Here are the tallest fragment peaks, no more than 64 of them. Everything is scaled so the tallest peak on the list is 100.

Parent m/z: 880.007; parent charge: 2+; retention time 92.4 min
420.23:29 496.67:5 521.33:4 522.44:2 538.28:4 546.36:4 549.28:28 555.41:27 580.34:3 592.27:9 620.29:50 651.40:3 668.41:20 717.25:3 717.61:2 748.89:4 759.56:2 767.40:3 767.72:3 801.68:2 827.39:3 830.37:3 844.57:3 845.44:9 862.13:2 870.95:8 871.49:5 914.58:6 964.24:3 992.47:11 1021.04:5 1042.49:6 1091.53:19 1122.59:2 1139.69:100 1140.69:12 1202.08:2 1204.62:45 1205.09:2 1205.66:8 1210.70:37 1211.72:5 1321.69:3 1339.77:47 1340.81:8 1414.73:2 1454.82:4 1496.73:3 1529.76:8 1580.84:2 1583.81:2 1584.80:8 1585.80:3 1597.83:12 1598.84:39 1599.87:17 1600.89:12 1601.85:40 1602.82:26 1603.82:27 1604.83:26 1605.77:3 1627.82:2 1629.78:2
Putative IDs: {"(tmtpro)-DEAPQFVLPLVAR": "99%"}
Mods: a TMTpro tag on the N-terminus | Calculated mass: 1758.0001 Da | Explained intensity: 65% | Cleavages seen: 10 of 12 | From protein: peptidyl-tRNA hydrolase (KY5_6215c, A0A291QIF4) | Protein positions: 32-44 | Precursor neutral mass: 1757.999 Da
Ion assignments: 555.41: y5 | 668.41: y6 | 767.40: y7 | 914.58: y8 | 1042.49: y9 | 1139.69: y10 | 1210.70: y11 | 1339.77: y12 | 420.23: b1 | 549.28: b2 | 620.29: b3 | 717.25: b4 | 845.44: b5 | 992.47: b6 | 1091.53: b7 | 1204.62: b8 | 1414.73: b10 | 1584.80: b12 | 538.28: y5-NH3 | 651.40: y6-NH3 | 1122.59: y10-NH3 | 1321.69: y12-H2O | 827.39: b5-H2O | 1496.73: b11-NH3 | 521.33: a2 | 592.27: a3 | 870.95: parent-H2O 2+ | 1140.69: y10 iso1 | 1211.72: y11 iso1 | 1340.81: y12 iso1 | 1585.80: b12 iso1

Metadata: Sample organism: Streptomyces formicae. Sample details: material: whole-cell biomass; medium: SFM agar; time: 5 days growth. Proteins were proteolysed with trypsin. The measurements used Orbitrap Eclipse as the mass spectrometer and CID for fragmentation. MS2 resolution: low (0.5 m/z tolerance).